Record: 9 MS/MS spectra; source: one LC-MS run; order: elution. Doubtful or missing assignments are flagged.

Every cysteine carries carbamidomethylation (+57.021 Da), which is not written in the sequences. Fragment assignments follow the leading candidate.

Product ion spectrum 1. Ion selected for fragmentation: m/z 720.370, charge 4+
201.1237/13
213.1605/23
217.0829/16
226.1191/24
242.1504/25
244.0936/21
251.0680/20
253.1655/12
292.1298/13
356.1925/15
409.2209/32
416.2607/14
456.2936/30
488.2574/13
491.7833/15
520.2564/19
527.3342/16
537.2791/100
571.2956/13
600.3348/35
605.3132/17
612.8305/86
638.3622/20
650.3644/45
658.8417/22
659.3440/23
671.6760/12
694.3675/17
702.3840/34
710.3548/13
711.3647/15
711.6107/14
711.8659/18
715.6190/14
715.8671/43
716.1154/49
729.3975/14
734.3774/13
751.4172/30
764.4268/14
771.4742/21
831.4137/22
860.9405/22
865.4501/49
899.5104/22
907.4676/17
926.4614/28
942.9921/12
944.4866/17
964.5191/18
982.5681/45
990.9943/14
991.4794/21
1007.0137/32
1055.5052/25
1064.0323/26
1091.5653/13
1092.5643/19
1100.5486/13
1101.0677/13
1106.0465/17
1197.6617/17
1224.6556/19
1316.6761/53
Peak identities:
- b(2)-NH3, 253.1655
- y(3), 409.2209
- y(4)-NH3, 520.2564
- b(4), 527.3342
- y(4), 537.2791
- y(5), 650.3644
- b(16) 3+, 671.6760
- precursor-H2O 4+, 715.6190
- precursor-NH3 4+, 715.8671
- precursor-NH3 4+ isotope, 716.1154
- y(6)-NH3, 734.3774
- y(6), 751.4172
- y(14) 2+, 860.9405
- y(7), 865.4501
- y(15) 2+, 926.4614
- y(16) 2+, 990.9943
- b(16) 2+, 1007.0137
- y(17) 2+, 1055.5052
- b(17) 2+, 1064.0323
- b(18)-NH3 2+, 1106.0465
Best candidate: LREKLQEEMLQREEAENTLQSFR isolated at M+1
Chance of being right: 0.85
Runners-up: nothing close

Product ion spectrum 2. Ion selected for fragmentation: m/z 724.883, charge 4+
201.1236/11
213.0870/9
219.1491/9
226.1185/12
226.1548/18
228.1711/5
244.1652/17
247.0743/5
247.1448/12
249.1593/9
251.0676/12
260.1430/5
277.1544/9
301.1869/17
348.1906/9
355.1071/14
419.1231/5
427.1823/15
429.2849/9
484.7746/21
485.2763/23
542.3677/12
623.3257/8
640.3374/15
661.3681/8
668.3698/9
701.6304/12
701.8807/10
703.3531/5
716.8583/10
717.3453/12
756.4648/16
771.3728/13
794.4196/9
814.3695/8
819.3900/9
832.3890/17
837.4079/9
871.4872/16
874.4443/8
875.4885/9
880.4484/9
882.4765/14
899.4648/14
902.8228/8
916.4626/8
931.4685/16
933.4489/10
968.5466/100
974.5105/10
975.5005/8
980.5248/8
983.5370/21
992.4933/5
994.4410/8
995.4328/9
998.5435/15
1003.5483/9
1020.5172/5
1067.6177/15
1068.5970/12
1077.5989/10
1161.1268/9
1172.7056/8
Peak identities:
- y(2)-H2O, 226.1548
- b(2), 228.1711
- y(2), 244.1652
- y(3), 301.1869
- int(GDMD), 419.1231
- int(PDVD), 427.1823
- y(4), 429.2849
- y(9) 2+, 484.7746
- y(9) 2+ isotope, 485.2763
- y(5), 542.3677
- y(7), 756.4648
- b(8)-H2O, 814.3695
- b(8), 832.3890
- y(8), 871.4872
- b(9), 931.4685
- y(9), 968.5466
- y(18) 2+, 983.5370
- y(10), 1067.6177
Best candidate: VKGDMDVSVPKVEGEMKVPDVDIKGPK
Chance of being right: 0.90
Runners-up: nothing close

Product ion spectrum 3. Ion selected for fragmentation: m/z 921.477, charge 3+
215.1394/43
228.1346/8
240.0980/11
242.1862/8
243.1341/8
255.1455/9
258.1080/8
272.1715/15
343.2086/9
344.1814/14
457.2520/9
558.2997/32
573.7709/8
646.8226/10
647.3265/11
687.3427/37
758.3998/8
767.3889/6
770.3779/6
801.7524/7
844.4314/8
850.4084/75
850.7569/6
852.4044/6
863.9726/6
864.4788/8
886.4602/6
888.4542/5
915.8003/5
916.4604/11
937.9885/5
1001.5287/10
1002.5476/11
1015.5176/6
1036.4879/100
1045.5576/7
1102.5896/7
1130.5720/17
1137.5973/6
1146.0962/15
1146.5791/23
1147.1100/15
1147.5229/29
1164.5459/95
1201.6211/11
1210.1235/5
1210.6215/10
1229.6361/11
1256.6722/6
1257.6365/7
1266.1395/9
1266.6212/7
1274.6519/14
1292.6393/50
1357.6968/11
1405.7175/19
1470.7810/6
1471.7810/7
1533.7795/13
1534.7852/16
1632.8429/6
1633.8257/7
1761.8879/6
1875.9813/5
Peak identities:
- b(2), 215.1394
- int(VQ), 228.1346
- int(EQ-H2O), 240.0980
- int(KL), 242.1862
- int(LE), 243.1341
- y(2)-NH3, 255.1455
- int(EQ), 258.1080
- y(2), 272.1715
- y(3), 343.2086
- b(3), 344.1814
- y(4), 457.2520
- y(5), 558.2997
- y(9)-H2O 2+, 573.7709
- y(10) 2+, 646.8226
- y(10) 2+ isotope, 647.3265
- y(6), 687.3427
- y(12) 2+, 767.3889
- y(7), 850.4084
- b(15) 2+, 863.9726
- b(15) 2+ isotope, 864.4788
- precursor-NH3 3+, 915.8003
- y(15) 2+, 937.9885
- b(9), 1001.5287
- y(8), 1036.4879
- y(17) 2+, 1045.5576
- y(18) 2+, 1102.5896
- b(10), 1130.5720
- y(19) 2+, 1146.0962
- y(9)-NH3, 1147.5229
- y(9), 1164.5459
- y(20) 2+, 1210.1235
- b(20) 2+, 1210.6215
- b(11), 1229.6361
- y(21)-NH3 2+, 1266.1395
- y(21) 2+, 1274.6519
- y(10), 1292.6393
- b(12), 1357.6968
- y(11), 1405.7175
- b(13), 1470.7810
- b(13) isotope, 1471.7810
- y(12), 1533.7795
- y(12) isotope, 1534.7852
- y(13), 1632.8429
- y(14), 1761.8879
Best candidate: TLEQSNSKLEVQIKQWYETNAPR
Chance of being right: 0.99
Runners-up: nothing close

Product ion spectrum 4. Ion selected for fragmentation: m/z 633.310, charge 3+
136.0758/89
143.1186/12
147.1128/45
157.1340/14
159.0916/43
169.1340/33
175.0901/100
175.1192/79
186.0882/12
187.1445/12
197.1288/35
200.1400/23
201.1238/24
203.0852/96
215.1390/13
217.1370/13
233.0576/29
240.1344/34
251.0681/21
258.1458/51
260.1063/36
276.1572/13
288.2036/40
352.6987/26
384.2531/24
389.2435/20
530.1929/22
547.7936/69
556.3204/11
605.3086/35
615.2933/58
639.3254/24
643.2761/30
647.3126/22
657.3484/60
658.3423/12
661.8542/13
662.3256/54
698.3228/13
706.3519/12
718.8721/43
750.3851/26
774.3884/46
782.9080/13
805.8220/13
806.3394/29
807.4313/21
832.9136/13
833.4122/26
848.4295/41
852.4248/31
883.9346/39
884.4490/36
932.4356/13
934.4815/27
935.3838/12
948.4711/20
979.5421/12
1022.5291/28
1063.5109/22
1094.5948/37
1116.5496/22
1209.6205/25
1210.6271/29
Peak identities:
- Imm-Y, 136.0758
- y(1), 147.1128
- a(2), 175.0901
- b(2), 203.0852
- y(2)-H2O, 258.1458
- int(MQ), 260.1063
- y(2), 276.1572
- y(3), 389.2435
- y(9) 2+, 547.7936
- y(10) 2+, 605.3086
- y(5), 639.3254
- y(11) 2+, 661.8542
- y(12) 2+, 718.8721
- y(13)-NH3 2+, 774.3884
- y(13) 2+, 782.9080
- y(14) 2+, 848.4295
- y(15) 2+, 883.9346
- y(8), 979.5421
- y(9), 1094.5948
- y(10), 1209.6205
- y(10) isotope, 1210.6271
Best candidate: MAMQNLN(deam)DRLASYLEK
Chance of being right: 0.99
Runners-up: nothing close

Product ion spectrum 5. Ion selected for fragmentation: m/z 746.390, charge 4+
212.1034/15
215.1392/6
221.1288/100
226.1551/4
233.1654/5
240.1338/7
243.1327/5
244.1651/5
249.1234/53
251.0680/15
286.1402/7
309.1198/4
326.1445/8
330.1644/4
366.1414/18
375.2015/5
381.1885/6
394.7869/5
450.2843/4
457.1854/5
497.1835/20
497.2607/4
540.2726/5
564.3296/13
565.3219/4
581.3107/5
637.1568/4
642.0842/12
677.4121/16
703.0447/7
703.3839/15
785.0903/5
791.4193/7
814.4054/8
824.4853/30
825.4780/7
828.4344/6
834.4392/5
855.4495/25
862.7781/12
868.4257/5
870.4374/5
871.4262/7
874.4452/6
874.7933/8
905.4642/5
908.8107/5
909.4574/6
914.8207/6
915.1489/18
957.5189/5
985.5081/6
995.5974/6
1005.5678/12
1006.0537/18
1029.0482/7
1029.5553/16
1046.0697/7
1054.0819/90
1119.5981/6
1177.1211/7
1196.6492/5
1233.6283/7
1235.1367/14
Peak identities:
- int(GPG), 212.1034
- a(2), 221.1288
- b(2), 249.1234
- y(3), 450.2843
- y(4), 564.3296
- y(5), 677.4121
- y(18) 3+, 703.0447
- y(12)-H2O 2+, 703.3839
- y(20) 3+, 785.0903
- y(6), 824.4853
- y(23) 3+, 855.4495
- y(24) 3+, 874.4452
- y(17) 2+, 1005.5678
- y(18) 2+, 1054.0819
- y(19) 2+, 1119.5981
- y(20) 2+, 1177.1211
Best candidate: TFIGPGGN(deam)MPGYLRPETAQGIFLNFKR
Chance of being right: 0.85
Runners-up: TFIGPGGNMPGYLRPETAQGIFLNFKR isolated at M+1 (0.05)

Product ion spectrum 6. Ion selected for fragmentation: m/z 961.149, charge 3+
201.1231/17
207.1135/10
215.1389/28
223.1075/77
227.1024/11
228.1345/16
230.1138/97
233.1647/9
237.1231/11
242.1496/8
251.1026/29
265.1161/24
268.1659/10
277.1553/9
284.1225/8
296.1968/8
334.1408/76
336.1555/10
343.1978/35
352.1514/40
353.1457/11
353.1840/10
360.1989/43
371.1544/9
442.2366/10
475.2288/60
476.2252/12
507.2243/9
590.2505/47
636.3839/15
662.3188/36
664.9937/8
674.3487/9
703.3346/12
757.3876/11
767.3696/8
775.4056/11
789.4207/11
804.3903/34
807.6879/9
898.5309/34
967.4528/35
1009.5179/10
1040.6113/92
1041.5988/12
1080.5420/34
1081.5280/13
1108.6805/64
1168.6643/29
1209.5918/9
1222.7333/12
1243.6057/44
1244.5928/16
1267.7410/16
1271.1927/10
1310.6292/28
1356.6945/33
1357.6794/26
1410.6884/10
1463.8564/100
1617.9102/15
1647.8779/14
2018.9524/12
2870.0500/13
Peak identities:
- a(2), 223.1075
- b(2), 251.1026
- b(3)-H2O, 334.1408
- b(3), 352.1514
- y(3), 360.1989
- y(4), 475.2288
- y(5), 590.2505
- int(PGTDYK), 662.3188
- y(6), 703.3346
- y(7), 804.3903
- y(8), 967.4528
- y(9), 1080.5420
- b(19)-NH3 2+, 1081.5280
- y(10), 1243.6057
- y(11), 1356.6945
Best candidate: SYTITGLQPGTDYKIYLYTLN(deam)DNAR
Chance of being right: 0.90
Runners-up: nothing close

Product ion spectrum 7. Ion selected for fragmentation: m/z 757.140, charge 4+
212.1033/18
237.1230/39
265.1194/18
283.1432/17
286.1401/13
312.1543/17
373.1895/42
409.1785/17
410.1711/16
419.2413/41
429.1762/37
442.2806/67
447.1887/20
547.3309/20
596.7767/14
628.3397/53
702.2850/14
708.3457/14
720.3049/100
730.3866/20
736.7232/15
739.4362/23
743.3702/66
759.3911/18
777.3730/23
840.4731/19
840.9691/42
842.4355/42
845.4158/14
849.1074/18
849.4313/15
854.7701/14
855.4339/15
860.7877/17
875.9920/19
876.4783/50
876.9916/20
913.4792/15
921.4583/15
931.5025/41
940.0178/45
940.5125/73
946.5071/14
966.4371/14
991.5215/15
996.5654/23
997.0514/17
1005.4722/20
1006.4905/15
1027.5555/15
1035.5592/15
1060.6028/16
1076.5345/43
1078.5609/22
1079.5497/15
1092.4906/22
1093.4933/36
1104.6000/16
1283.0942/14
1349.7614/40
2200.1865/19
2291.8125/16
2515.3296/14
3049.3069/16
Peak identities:
- y(3), 419.2413
- b(4)-H2O, 429.1762
- b(4), 447.1887
- y(4), 547.3309
- y(12) 2+, 739.4362
- y(14) 2+, 840.4731
- y(15) 2+, 875.9920
- y(16)-NH3 2+, 931.5025
- y(16) 2+, 940.0178
- y(16) 2+ isotope, 940.5125
- y(17) 2+, 996.5654
- b(19) 2+, 1005.4722
- y(18) 2+, 1060.6028
- y(11), 1349.7614
Best candidate: (pyro)-QAYTGNNSSQIQAAMKGFEEVIKKFPR
Chance of being right: 0.90
Runners-up: nothing close

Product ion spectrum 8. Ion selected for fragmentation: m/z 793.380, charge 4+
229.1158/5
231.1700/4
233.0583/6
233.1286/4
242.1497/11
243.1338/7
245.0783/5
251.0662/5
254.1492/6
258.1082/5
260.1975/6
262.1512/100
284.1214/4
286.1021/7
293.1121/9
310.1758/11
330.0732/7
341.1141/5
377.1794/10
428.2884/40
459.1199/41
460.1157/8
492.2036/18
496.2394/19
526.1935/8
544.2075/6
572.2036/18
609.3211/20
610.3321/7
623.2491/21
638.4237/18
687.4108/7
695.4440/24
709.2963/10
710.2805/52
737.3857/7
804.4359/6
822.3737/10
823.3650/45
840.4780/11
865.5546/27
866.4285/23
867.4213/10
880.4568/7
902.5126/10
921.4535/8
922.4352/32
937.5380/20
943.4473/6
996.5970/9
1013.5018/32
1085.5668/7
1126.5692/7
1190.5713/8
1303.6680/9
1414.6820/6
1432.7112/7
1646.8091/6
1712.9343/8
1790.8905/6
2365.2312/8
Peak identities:
- b(2), 242.1497
- y(2), 262.1512
- y(3), 377.1794
- y(4), 492.2036
- y(5), 623.2491
- y(6), 710.2805
- y(7), 823.3650
- b(14) 2+, 880.4568
- y(8), 922.4352
- b(9), 1190.5713
- b(10), 1303.6680
- b(11)-NH3, 1414.6820
- b(13), 1646.8091
Best candidate: QLYEEEIRELQSQISDTSVVLSMDN(deam)SR
Chance of being right: 0.90
Runners-up: nothing close

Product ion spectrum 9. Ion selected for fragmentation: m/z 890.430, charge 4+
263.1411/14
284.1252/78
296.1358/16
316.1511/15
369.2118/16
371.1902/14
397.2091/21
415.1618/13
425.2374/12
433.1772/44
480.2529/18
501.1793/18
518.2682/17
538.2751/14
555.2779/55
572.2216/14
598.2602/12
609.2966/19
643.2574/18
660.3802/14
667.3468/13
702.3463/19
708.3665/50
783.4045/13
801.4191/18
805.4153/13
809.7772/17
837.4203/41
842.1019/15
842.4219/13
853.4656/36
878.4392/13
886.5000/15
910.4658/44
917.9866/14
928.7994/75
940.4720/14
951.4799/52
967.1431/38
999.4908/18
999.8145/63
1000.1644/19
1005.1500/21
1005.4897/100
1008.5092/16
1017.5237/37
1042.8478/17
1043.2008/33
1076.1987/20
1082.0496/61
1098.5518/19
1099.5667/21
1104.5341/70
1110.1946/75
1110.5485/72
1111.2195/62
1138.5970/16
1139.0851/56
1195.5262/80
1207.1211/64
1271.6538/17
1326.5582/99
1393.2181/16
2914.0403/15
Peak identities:
- int(SDI), 316.1511
- int(LEQ), 371.1902
- b(4)-H2O, 415.1618
- b(4), 433.1772
- y(13) 2+, 853.4656
- y(14) 2+, 917.9866
- y(22) 3+, 928.7994
- y(23) 3+, 967.1431
- y(24) 3+, 1005.1500
- y(16)-H2O 2+, 1008.5092
- y(16) 2+, 1017.5237
- y(25) 3+, 1042.8478
- y(17) 2+, 1082.0496
- y(27) 3+, 1110.1946
- y(18) 2+, 1138.5970
- y(19) 2+, 1207.1211
Best candidate: MVSDINN(deam)GWQHLEQAEKGYEEWLLNEIRR
Chance of being right: 0.65
Runners-up: MVSDIN(deam)NGWQHLEQAEKGYEEWLLNEIRR (0.10); MVSDINNGWQ(deam)HLEQAEKGYEEWLLNEIRR (0.10)

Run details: The sample was obtained from Homo sapiens. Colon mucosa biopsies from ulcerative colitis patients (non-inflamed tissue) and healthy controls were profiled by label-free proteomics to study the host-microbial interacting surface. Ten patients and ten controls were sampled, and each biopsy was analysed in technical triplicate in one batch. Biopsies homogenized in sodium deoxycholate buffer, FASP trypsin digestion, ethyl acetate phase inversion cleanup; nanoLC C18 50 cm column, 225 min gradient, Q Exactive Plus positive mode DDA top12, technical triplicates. The sample: material: colon mucosa biopsy (sigmoid); clinical group: ulcerative colitis (non-inflamed tissue); method: nanoLC C18, Q Exactive Plus, positive DDA, label-free. enzyme=trypsin. Fragmented using HCD.